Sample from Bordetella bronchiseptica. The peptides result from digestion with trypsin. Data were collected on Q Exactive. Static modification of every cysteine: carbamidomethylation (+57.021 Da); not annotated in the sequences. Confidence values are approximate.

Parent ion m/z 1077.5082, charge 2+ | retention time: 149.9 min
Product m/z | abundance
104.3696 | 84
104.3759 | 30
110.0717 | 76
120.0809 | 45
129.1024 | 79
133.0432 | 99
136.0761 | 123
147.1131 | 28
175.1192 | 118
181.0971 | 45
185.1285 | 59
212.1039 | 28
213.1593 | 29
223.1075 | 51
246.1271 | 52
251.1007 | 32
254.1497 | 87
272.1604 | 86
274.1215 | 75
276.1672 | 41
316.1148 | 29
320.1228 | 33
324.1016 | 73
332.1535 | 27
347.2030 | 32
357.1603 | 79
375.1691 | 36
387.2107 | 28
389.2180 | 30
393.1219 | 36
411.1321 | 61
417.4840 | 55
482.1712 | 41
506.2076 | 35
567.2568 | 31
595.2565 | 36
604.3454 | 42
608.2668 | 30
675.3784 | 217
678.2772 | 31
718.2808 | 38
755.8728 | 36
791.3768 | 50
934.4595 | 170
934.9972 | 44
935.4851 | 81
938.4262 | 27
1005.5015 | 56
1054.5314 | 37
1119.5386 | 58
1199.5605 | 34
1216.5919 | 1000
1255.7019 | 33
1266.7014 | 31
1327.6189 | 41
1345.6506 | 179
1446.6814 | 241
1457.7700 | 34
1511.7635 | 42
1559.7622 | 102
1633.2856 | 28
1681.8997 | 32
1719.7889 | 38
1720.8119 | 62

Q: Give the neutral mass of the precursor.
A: 2153.002 Da, which is the difference m/z − 1.00728 multiplied by 2.

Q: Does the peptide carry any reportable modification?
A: Modifications to report: none.

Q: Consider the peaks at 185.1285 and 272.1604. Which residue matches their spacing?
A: The interval measures 87.0319 and matches serine (S), residue mass 87.0320.

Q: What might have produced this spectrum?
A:
  LASYCLTEPNAGSDAGSLATR | 0.99

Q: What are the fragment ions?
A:
* 133.0432 = imm. C(cam)
* 136.0761 = imm. Y
* 175.1192 = y1
* 185.1285 = b2
* 212.1039 = int(PN)
* 223.1075 = int(SY-CO)
* 246.1271 = int(CL-CO)
* 251.1007 = int(SY)
* 254.1497 = b3-H2O
* 272.1604 = b3
* 274.1215 = int(CL)
* 276.1672 = y2
* 324.1016 = int(YC)
* 347.2030 = y3
* 357.1603 = int(CLT-H2O)
* 375.1691 = int(CLT)
* 393.1219 = int(SYC-H2O)
* 411.1321 = int(SYC)
* 482.1712 = int(ASYC)
* 567.2568 = a5
* 595.2565 = b5
* 604.3454 = y6
* 675.3784 = y7
* 791.3768 = b7-H2O
* 934.4595 = y10
* 938.4262 = b8
* 1005.5015 = y11
* 1119.5386 = y12
* 1199.5605 = y13-NH3
* 1216.5919 = y13
* 1327.6189 = y14-H2O
* 1345.6506 = y14
* 1446.6814 = y15
* 1559.7622 = y16
* 1719.7889 = y17

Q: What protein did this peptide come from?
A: Acyl-CoA dehydrogenase (L490_2433, A0ABR4RH02), residues 119 to 139.

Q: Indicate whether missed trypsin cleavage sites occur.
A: No, none.

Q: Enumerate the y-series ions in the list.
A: y1, y2, y3, y6, y7, y10, y11, y12, y13, y14, y15, y16 and y17.